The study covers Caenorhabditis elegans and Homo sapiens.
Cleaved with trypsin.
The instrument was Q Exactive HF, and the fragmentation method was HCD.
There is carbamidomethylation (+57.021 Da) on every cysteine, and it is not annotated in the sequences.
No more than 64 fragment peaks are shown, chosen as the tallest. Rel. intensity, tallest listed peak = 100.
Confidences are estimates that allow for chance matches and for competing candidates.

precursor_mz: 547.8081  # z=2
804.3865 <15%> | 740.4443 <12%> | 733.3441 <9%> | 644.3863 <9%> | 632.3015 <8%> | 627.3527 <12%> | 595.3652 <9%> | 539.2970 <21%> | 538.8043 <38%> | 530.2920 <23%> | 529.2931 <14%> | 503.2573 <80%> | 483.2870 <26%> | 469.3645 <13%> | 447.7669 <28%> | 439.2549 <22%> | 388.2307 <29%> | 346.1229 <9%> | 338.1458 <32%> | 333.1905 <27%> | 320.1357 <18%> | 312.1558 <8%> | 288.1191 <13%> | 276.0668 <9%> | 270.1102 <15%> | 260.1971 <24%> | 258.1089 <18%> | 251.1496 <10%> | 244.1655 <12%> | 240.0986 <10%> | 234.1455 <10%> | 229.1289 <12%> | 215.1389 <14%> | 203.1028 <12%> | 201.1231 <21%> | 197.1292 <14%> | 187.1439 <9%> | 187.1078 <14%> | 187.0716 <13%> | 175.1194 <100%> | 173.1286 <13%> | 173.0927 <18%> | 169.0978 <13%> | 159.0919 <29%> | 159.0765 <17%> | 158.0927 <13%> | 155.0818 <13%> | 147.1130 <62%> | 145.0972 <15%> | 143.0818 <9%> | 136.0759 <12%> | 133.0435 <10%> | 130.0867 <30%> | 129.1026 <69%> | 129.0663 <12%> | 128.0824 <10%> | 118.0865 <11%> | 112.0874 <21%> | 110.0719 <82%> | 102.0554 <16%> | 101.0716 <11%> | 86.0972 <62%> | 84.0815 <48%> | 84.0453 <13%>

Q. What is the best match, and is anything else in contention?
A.
  EAHLEIARR 0.98

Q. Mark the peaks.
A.
- 84.05: imm. E-H2O
- 86.10: imm. L/I
- 102.06: a1
- 110.07: imm. H
- 112.09: imm. R-NH3
- 158.09: y1-NH3
- 173.09: a2
- 175.12: y1
- 320.14: b3-H2O
- 338.15: b3
- 439.25: y7-NH3++
- 447.77: y7++
- 483.29: y8++
- 538.80: precursor-H2O++
- 539.30: precursor-NH3++
- 627.35: y5-NH3
- 644.39: y5
- 740.44: y6-NH3

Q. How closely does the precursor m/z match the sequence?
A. The calculated m/z equals 547.8069; accordingly, the error equals +2.2 ppm.

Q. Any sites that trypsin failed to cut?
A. 1 missed: after R8.